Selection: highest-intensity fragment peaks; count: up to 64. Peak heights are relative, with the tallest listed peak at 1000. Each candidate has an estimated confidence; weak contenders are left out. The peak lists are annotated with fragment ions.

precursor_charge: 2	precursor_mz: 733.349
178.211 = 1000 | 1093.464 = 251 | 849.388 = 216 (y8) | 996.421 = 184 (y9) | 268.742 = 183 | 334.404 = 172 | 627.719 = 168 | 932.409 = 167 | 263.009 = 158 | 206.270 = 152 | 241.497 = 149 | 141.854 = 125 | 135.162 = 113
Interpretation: INK(gg)M(ox)LSC(cam)AGADR
Match probability: 60%
Close rivals: n/a
Precursor neutral mass: 1464.683 Da

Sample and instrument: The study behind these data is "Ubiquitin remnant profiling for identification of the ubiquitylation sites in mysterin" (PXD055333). The biological material was derived from Homo sapiens. Sample details: strain: HEK293T; material: cells; genotype: mysterin ATPase mutant (K2426A/K2775A) overexpression; extract: K-ε-GG ubiquitin remnant peptide enrichment. The peptides result from digestion with trypsin. Peptides were fragmented with HCD and the spectra were recorded on Orbitrap Fusion Lumos.